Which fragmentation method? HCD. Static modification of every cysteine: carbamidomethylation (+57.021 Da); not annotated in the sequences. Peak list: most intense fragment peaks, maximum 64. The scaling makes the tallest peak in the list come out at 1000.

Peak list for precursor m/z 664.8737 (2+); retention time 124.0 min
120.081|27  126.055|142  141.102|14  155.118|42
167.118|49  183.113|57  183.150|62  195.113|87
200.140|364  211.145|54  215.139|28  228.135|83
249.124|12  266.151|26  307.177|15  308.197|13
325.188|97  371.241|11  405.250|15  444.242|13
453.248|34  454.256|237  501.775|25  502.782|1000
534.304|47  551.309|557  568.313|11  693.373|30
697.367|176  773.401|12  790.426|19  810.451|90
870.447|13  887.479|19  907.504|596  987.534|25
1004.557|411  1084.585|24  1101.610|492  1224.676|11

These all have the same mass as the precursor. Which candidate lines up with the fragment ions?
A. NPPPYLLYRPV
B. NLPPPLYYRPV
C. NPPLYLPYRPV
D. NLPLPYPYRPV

B, which is NLPPPLYYRPV. The number of matched b and y ions is 3 for A, 13 for B, 5 for C and 9 for D.

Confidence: 0.99
Peak assignments: 502.782 is y8 2+; 907.504 is y7; 551.309 is y9 2+; 1101.610 is y9; 1004.557 is y8; 200.140 is a2; 454.256 is y7 2+; 697.367 is y5; 325.188 is b3; 810.451 is y6; 195.113 is internal PP; 228.135 is b2; 183.150 is internal LP-CO; 211.145 is internal LP; 167.118 is internal PP-CO; 534.304 is y4; 693.373 is internal PLYYR; 215.139 is y2; 987.534 is y8-NH3; 1084.585 is y9-NH3; 790.426 is internal PPLYYR; 307.177 is b3-H2O; 405.250 is internal LPPP; 308.197 is internal LPP; 371.241 is y3; 568.313 is internal PPPLY